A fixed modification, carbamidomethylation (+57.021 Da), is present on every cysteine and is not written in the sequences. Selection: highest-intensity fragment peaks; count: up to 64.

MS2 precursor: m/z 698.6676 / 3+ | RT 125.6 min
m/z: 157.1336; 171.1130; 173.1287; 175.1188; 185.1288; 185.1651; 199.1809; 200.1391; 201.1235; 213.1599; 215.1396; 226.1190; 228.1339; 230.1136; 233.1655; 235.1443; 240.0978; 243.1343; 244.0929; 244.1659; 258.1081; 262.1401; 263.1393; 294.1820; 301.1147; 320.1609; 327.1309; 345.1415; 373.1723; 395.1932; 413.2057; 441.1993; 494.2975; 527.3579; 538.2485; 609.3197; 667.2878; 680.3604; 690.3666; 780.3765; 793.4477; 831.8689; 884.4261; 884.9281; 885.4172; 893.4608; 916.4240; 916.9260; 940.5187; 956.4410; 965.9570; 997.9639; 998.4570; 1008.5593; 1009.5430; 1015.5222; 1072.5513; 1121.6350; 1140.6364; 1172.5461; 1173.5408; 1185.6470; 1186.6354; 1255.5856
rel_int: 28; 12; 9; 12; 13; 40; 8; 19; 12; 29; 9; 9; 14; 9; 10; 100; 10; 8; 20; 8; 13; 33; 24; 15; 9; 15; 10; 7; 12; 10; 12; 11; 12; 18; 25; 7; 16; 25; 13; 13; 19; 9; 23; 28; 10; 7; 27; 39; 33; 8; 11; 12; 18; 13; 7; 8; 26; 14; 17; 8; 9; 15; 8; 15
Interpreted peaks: 262.14 y_2, 538.25 y_4, 667.29 y_5, 780.38 y_6, 893.46 y_7, 1172.55 y_10, 916.42 y_16^2, 997.96 y_17^2, 263.14 b_2, 320.16 b_3, 373.17 y_3-18, 1255.59 y_11-64, 884.43 y_16-64^2, 965.96 y_17-64^2, 235.14 a_2, 884.93 y_16-64^2 13C, 916.93 y_16^2 13C, 998.46 y_17^2 13C, 1173.54 y_10 13C
Best match: VYGLDQVM(ox)AGELLEFEDK, carrying a sodium ion in place of a proton (+21.982 Da) at an undetermined site
Estimated confidence: 0.90
Observed mass: 2092.981 Da

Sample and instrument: Protein cleavage by trypsin. Which instrument? Q Exactive.